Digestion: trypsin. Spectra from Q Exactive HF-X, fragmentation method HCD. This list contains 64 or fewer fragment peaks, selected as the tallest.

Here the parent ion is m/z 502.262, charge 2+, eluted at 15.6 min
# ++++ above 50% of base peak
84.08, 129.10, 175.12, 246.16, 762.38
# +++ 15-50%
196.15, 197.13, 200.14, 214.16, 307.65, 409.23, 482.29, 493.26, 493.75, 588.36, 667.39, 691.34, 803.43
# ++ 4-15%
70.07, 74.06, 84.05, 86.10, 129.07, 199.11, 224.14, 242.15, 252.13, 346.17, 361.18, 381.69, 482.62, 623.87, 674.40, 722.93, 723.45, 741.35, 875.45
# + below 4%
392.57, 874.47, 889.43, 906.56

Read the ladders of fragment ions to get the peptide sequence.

The uncharged mass of the precursor at m/z 502.262 (2+) is 1002.509 Da.

Reading from the C-terminal end, the y series starts at water plus a proton (19.018):
y1 175.12: +156.10 = R
y2 246.16: +71.04 = A
y3 361.18: +115.02 = D
y 691.34: +330.16 = a gap (residues unknown)
y 762.38: +71.04 = A
y 875.45: +113.07 = L/I
Difference between MH+ and the last y ion: 128.07 = Q

Putting the steps together: QLA<gap 330.16>DAR. This is not a full sequence. Mass does not tell L from I, so L stands for either.

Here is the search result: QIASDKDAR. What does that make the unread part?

330.16 Da is SDK, whose residues add up to 330.154.
Its calculated mass is 1002.509 Da, and the precursor gives 1002.509.

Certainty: 99%
Annotation:
175.12: y1
246.16: y2
361.18: y3
691.34: y6
346.17: y6++
762.38: y7
381.69: y7++
875.45: y8
242.15: b2
224.14: b2-H2O
741.35: b7-NH3
214.16: a2
493.26: p-H2O++
493.75: p-NH3++
84.05: imm. Q-NH3
84.08: imm. K-NH3
86.10: imm. L/I